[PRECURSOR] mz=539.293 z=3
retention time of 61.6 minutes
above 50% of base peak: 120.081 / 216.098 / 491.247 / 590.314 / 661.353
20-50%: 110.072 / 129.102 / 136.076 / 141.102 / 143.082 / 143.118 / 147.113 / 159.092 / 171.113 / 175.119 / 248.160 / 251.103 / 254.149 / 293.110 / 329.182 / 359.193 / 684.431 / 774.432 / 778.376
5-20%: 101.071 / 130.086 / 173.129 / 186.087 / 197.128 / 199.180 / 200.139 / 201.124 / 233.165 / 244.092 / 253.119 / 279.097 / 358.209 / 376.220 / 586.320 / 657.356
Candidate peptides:
  TNLSAVAANLAVDQTK: 99%
Calculated monoisotopic mass: 1614.8577 Da | Backbone bonds with an ion: 11 of 15 | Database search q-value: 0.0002 | Observed mass: 1614.857 Da
Labelled peaks: 661.353 = y6; 590.314 = y5; 216.098 = b2; 491.247 = y4; 129.102 = y1-H2O; 143.082 = internal AA; 147.113 = y1; 248.160 = y2; 329.182 = b3; 359.193 = y3-NH3; 143.118 = internal AV-CO; 171.113 = internal AV; 774.432 = y7; 130.086 = y1-NH3; 376.220 = y3; 244.092 = internal DQ; 586.320 = b6; 186.087 = internal AN; 201.124 = internal LS; 173.129 = internal LS-CO; 358.209 = y3-H2O; 101.071 = Q immonium; 657.356 = b7

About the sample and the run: Sampled organism(s): Drosophila melanogaster. Peptides were generated by digestion with trypsin. MS2 spectra: HCD, acquired on Q Exactive.